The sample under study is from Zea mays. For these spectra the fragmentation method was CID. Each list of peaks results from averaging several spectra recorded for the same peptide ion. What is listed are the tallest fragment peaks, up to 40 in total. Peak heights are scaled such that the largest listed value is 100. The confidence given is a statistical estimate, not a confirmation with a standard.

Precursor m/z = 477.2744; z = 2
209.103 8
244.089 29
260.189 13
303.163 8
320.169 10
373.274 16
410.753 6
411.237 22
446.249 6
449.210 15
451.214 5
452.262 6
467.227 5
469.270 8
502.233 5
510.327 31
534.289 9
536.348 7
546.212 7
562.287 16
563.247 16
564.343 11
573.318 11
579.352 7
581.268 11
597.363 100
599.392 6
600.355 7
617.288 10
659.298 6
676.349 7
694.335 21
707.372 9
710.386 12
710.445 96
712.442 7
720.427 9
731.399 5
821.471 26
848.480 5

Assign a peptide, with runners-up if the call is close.
DQISHLLK
Estimated probability: 99%

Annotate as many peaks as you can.
b2 (244.089) | y2 (260.189) | y3 (373.274) | y7-H2O++ (410.753) | y7-NH3++ (411.237) | y4 (510.327) | b5-H2O (563.247) | y5-H2O (579.352) | b5 (581.268) | y5 (597.363) | b6-H2O (676.349) | b6 (694.335) | y6 (710.445) | y7-NH3 (821.471)

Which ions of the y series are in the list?
y2, y3, y4, y5 and y6.